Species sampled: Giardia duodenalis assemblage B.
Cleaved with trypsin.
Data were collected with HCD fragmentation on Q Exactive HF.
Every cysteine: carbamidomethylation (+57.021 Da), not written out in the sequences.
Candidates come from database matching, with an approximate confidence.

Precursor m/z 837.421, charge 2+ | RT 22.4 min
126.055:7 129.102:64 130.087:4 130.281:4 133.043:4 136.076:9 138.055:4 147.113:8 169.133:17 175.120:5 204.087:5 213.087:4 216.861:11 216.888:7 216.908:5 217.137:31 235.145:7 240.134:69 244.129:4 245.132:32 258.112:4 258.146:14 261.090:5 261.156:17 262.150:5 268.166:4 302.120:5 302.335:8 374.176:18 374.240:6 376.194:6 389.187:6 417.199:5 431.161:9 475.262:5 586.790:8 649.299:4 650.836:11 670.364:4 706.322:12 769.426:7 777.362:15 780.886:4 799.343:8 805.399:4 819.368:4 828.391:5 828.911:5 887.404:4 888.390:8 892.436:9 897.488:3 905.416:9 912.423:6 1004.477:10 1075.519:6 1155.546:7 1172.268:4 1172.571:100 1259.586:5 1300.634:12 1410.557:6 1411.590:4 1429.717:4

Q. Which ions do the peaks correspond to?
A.
147.113,y1
261.156,y2
374.240,y3
649.299,y5
706.322,y6
777.362,y7
389.187,y7++
905.416,y8
1004.477,y9
1075.519,y10
1172.571,y11
586.790,y11++
650.836,y12++
1429.717,y13
780.886,y14++
245.132,b2
374.176,b3
670.364,b6
769.426,b7
897.488,b8
129.102,y1-H2O
130.087,y1-NH3
244.129,y2-NH3
887.404,y8-H2O
888.390,y8-NH3
1155.546,y11-NH3
217.137,a2
828.911,p-NH3++
240.134,internal-EK-H2O
258.146,internal-EK
261.090,internal-ME
268.166,internal-PAV
133.043,immonium C(cam)

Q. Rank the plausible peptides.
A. {"LMEKPAVQAGCDINK": "firm, 99%"}
Likely co-fragmented peptide: YVDCNESGCIVNSR (2+, m/z 836.85): y1 175.120, y2 262.150, y3 376.194, y4 475.262, y7 805.399, y8 892.436